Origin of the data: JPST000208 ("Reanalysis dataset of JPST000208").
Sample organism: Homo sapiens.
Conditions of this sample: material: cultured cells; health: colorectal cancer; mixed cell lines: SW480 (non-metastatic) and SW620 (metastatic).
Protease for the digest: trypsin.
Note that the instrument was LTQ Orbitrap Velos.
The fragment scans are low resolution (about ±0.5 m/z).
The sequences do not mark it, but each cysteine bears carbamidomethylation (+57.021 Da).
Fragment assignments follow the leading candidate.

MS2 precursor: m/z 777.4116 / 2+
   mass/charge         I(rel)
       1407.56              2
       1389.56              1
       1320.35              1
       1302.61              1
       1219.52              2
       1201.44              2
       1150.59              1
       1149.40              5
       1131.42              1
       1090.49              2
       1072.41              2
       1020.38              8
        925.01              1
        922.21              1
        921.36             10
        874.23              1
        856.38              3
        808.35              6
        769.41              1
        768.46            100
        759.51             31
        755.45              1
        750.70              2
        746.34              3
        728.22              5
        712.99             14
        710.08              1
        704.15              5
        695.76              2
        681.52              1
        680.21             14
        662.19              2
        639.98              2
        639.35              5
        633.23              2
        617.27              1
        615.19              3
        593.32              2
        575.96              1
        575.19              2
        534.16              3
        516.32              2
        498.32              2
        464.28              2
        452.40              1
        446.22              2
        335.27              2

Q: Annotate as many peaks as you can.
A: 335.27 [y3], 593.32 [y5], 680.21 [y6], 808.35 [y7], 921.36 [y8], 1020.38 [y9], 1149.40 [y10], 639.35 [y11++], 712.99 [y12++], 534.16 [b4], 746.34 [b6], 1090.49 [b9], 1219.52 [b10], 516.32 [b4-H2O], 615.19 [b5-H2O], 728.22 [b6-H2O], 856.38 [b7-H2O], 768.46 [precursor-H2O++], 922.21 [y8 13C], 1150.59 [y10 13C]

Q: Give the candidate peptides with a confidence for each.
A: EFKEVLKSEETSK - 0.99

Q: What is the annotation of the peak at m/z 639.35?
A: That peak, m/z 639.35, is y11++: the last 11 residues (KEVLKSEETSK), charge 2+.

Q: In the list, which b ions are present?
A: b4, b6, b9 and b10.

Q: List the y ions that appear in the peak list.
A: y3, y5, y6, y7, y8, y9, y10, y11 and y12.